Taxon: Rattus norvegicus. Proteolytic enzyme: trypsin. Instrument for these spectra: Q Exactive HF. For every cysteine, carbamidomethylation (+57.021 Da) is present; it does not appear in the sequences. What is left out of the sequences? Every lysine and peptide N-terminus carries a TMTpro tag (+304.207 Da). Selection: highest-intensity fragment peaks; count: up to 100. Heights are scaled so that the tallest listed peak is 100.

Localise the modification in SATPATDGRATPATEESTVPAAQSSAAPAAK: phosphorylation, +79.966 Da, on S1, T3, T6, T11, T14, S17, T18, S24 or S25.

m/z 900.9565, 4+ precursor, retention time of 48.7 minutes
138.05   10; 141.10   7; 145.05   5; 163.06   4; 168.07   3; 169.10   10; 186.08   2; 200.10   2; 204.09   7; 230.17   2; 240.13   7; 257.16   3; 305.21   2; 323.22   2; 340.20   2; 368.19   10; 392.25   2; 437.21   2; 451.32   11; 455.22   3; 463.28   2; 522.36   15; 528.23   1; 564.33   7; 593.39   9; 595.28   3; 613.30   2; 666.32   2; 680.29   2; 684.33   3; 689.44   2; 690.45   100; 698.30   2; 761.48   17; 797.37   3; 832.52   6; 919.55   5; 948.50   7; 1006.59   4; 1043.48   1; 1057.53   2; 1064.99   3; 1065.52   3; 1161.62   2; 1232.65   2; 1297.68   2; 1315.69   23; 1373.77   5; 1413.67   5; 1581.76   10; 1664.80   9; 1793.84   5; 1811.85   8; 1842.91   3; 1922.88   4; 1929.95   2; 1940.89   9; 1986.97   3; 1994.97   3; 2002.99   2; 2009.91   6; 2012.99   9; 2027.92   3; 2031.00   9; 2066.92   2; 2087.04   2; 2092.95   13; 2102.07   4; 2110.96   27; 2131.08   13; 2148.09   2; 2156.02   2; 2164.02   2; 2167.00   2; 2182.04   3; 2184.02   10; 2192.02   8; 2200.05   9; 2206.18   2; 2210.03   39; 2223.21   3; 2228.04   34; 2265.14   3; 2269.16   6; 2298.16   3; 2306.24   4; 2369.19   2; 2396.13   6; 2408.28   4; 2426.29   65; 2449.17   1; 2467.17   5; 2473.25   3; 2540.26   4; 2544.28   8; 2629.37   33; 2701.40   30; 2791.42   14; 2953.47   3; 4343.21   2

Site assignment: T11 (SATPATDGRAT[Phospho]PATEESTVPAAQSSAAPAAK). b11 at 1413.67 and b13 at 1581.76 can be explained by T11 but not by T14. T11 accounts for b7 at 948.50, b9 at 1161.62 and b10 at 1232.65, which T6 cannot do. Ion(s) b13 at 1581.76, b15 at 1811.85 and b16 at 1940.89: match for T11, no match for S17.

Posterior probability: 98%
Labelled peaks:
141.10: int. PA-CO
169.10: int. PA
200.10: int. AQ
240.13: int. PAA
305.21: tag ion
368.19: int. PAAQ
392.25: b1
451.32: y1
455.22: int. PAAQS
463.28: b2
522.36: y2
528.23: int. PATEE
564.33: b3
593.39: y3
690.45: y4
761.48: y5
832.52: y6
919.55: y7
948.50: b7
1006.59: y8
1064.99: b18²⁺
1161.62: b9
1232.65: b10
1315.69: b11-H3PO4
1373.77: y12
1413.67: b11
1581.76: b13
1664.80: b14-H2O
1793.84: b15-H2O
1811.85: b15
1842.91: b16-H3PO4
1922.88: b16-H2O
1929.95: b17-H3PO4
1940.89: b16
2009.91: b17-H2O
2027.92: b17
2031.00: b18-H3PO4
2110.96: b18-H2O
2200.05: a19
2210.03: b19-H2O
2228.04: b19
2298.16: b21-H3PO4
2396.13: b21
2449.17: b22-H2O
2467.17: b22